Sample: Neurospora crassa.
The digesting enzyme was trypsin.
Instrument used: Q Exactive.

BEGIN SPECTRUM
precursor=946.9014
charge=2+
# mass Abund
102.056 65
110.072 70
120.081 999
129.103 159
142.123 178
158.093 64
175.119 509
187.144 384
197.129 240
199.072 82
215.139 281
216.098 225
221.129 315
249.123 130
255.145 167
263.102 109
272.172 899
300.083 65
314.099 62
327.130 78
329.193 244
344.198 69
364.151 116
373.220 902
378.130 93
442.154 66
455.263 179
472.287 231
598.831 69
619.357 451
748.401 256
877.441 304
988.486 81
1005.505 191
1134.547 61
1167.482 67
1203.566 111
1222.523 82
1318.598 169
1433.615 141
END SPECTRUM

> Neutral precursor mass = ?
The expression (m/z − 1.00728) × 2 evaluates to 1891.788 Da.

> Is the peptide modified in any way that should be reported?
Yes. Modification(s): phosphorylation on S6.

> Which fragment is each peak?
175.119 is y1+, 272.172 is y2+, 373.220 is y3+, 472.287 is y4+, 619.357 is y5+, 748.401 is y6+, 877.441 is y7+, 1005.505 is y8+, 1134.547 is y9+, 215.139 is b2+, 158.093 is y1-NH3+, 255.145 is y2-NH3+, 455.263 is y4-NH3+, 1203.566 is y10-H3PO4+, 1318.598 is y11-H3PO4+, 1433.615 is y12-H3PO4+, 197.129 is b2-H2O+, 344.198 is b3-H2O+, 187.144 is a2+, 221.129 is internal TF-CO, 249.123 is internal TF, 263.102 is internal FD, 364.151 is internal TFD, 378.130 is internal FDD, 102.056 is Imm-E, 120.081 is Imm-F

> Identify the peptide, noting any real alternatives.
ITFDDS(ph)EQEEFVTPR (prob. 99%)

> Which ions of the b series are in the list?
b2.

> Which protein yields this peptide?
U3 snoRNA associated (NCU07551, Q7S2Z8), residues 122 to 136.

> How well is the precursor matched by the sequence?
Theory gives m/z 946.9011; the error is then +0.3 ppm.

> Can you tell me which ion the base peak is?
m/z 120.081, ion Imm-F, the immonium ion of phenylalanine.